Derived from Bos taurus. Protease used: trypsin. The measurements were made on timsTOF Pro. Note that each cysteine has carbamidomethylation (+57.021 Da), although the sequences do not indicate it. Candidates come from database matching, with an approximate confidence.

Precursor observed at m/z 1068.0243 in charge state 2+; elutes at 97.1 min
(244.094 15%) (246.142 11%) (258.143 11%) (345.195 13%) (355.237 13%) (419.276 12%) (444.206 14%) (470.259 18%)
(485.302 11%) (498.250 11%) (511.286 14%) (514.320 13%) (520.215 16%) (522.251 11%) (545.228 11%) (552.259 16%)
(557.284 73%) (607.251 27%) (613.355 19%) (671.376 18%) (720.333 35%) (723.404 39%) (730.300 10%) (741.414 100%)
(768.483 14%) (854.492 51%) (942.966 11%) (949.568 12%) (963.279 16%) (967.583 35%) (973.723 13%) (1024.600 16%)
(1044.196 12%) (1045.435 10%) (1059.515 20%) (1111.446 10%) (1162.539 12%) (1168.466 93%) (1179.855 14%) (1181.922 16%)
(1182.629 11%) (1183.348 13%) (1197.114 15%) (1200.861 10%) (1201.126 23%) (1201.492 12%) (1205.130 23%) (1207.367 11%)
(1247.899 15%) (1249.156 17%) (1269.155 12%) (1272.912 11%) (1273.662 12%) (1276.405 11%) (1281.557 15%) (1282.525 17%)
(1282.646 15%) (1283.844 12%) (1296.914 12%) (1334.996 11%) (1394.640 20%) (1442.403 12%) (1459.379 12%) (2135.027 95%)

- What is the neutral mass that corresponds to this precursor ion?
  (m/z − 1.00728) × 2 = 2134.034 Da.

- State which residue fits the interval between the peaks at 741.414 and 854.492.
  Peak-to-peak difference 113.078; matches leucine or isoleucine (L/I), residue mass 113.084.

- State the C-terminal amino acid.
  That is lysine (K).

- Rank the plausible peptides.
  1. SLQDIIAILGM[Oxidation]DELSEEDK: 99%

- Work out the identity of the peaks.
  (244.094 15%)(?) (246.142 11%)(?) (258.143 11%)(?) (345.195 13%)(?) (355.237 13%)(?) (419.276 12%)(?) (444.206 14%)(b4) (470.259 18%)(internal-LQDI)
(485.302 11%)(?) (498.250 11%)(?) (511.286 14%)(?) (514.320 13%)(?) (520.215 16%)(y4) (522.251 11%)(?) (545.228 11%)(?) (552.259 16%)(?)
(557.284 73%)(b5) (607.251 27%)(y5) (613.355 19%)(?) (671.376 18%)(?) (720.333 35%)(y6) (723.404 39%)(b7-H2O) (730.300 10%)(?) (741.414 100%)(b7)
(768.483 14%)(?) (854.492 51%)(b8) (942.966 11%)(?) (949.568 12%)(b9-H2O) (963.279 16%)(?) (967.583 35%)(b9) (973.723 13%)(?) (1024.600 16%)(b10)
(1044.196 12%)(?) (1045.435 10%)(?) (1059.515 20%)(p-NH3++) (1111.446 10%)(y9) (1162.539 12%)(?) (1168.466 93%)(y10) (1179.855 14%)(?) (1181.922 16%)(?)
(1182.629 11%)(?) (1183.348 13%)(?) (1197.114 15%)(?) (1200.861 10%)(?) (1201.126 23%)(?) (1201.492 12%)(?) (1205.130 23%)(?) (1207.367 11%)(?)
(1247.899 15%)(?) (1249.156 17%)(?) (1269.155 12%)(?) (1272.912 11%)(?) (1273.662 12%)(?) (1276.405 11%)(?) (1281.557 15%)(y11) (1282.525 17%)(?)
(1282.646 15%)(?) (1283.844 12%)(?) (1296.914 12%)(?) (1334.996 11%)(?) (1394.640 20%)(y12) (1442.403 12%)(?) (1459.379 12%)(?) (2135.027 95%)(p)

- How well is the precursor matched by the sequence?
  The expected m/z is 1068.0248, making the error -0.5 ppm.

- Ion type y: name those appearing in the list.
  y4, y5, y6, y9, y10, y11 and y12.

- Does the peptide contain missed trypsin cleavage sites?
  None present.

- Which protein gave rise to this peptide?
  ATP synthase F(1) complex catalytic subunit beta, mitochondrial (ATP5F1B, P00829), residues 433 to 451 (not unique: other genes encoding it, 1).